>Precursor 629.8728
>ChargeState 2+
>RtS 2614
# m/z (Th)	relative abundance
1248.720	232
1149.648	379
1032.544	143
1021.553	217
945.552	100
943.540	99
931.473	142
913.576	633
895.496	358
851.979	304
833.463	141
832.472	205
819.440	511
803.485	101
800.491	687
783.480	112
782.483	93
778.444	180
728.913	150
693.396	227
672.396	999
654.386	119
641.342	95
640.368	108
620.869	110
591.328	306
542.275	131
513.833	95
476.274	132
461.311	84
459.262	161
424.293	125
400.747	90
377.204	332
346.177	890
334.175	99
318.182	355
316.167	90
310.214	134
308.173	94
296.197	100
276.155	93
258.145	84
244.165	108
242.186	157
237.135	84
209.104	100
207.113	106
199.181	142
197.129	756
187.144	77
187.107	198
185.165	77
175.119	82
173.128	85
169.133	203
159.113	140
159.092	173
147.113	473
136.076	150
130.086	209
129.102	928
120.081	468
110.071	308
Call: [+27.9949]-GFIIKPVVTEK, probability 90%
Chemical formula: C60H99N13O16; Mass error: -1.8 ppm; Intensity explained: 57%; Protein's organism: Prevotella intermedia; Residues whose order the peaks leave open: G1-F2, P6-V7
Labelled peaks: 147.11 y1, 276.16 y2, 377.20 y3, 476.27 y4, 672.40 y6, 800.49 y7, 400.75 y7^2, 913.58 y8, 513.83 y9^2, 346.18 b3, 459.26 b4, 783.48 b7, 129.10 y1-H2O, 130.09 y1-NH3, 258.15 y2-H2O, 654.39 y6-H2O, 782.48 y7-H2O, 318.18 a3, 620.87 precursor-H2O^2, 169.13 internal PV-CO, 197.13 internal PV, 242.19 internal IK, 296.20 internal PVV, 424.29 internal KPVV, 120.08 imm F

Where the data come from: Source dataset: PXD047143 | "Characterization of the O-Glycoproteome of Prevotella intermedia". The sample material stems from Prevotella intermedia ATCC 25611 = DSM 20706. Conditions of this sample: strain: ATCC 25611. Proteolysis: trypsin. MS/MS acquired on Orbitrap Fusion Lumos.